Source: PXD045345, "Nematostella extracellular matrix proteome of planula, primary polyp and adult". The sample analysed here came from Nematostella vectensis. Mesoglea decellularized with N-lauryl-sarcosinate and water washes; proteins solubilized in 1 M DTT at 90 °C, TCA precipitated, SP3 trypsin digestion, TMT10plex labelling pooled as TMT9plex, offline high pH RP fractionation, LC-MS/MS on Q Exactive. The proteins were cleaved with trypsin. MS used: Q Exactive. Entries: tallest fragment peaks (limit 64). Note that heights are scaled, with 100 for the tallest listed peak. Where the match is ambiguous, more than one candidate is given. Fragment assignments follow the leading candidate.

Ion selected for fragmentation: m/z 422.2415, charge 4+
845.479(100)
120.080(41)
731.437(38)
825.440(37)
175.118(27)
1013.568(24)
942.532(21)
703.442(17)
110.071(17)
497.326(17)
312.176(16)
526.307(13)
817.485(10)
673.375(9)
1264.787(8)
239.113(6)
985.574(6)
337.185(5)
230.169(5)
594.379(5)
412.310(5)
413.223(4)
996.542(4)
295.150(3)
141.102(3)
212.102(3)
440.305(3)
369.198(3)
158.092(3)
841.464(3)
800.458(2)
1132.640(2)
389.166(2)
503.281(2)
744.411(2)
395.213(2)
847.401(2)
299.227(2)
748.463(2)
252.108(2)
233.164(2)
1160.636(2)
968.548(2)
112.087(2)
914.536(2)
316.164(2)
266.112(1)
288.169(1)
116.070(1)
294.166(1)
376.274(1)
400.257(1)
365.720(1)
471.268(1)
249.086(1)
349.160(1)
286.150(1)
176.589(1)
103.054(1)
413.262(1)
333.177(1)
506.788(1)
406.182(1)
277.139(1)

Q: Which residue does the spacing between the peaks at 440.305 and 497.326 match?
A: The interval measures 57.021 and matches glycine (G), residue mass 57.021.

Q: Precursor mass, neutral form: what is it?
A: Taking the proton mass 1.00728 off the m/z and then multiplying by 4 gives 1684.937 Da.

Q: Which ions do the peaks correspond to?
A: {"110.071": "immonium H", "112.087": "immonium R-NH3", "120.080": "immonium F", "158.092": "y1-NH3", "175.118": "y1", "212.102": "int. NP", "230.169": "cleaved tag", "239.113": "int. TH", "252.108": "int. HN", "294.166": "y2-H2O", "295.150": "y2-NH3", "299.227": "a1", "312.176": "y2", "316.164": "int. PAF", "349.160": "int. PHN", "395.213": "y3-H2O", "406.182": "int. GPHN", "412.310": "a2", "413.223": "y3", "440.305": "b2", "497.326": "b3", "526.307": "y4", "594.379": "b4", "673.375": "y5", "703.442": "a5", "731.437": "b5", "744.411": "y6", "817.485": "a6", "841.464": "y7", "845.479": "b6", "914.536": "a7", "942.532": "b7", "985.574": "a8", "996.542": "b8-NH3", "1013.568": "b8", "1132.640": "a9", "1160.636": "b9"}

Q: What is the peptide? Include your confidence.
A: {"(+229.16)-PIGPHNPAFITHR": 0.99}

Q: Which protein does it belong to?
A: Uncharacterized protein (NEMVEDRAFT_v1g232720, A7S562), residues 198 to 210.

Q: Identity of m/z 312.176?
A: The peak at m/z 312.176 belongs to y2, i.e. the last 2 residues (HR), charge 1+.

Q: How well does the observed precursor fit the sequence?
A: Error in ppm: +0.3 (calculated m/z 422.2414).

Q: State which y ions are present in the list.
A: y1, y2, y3, y4, y5, y6 and y7.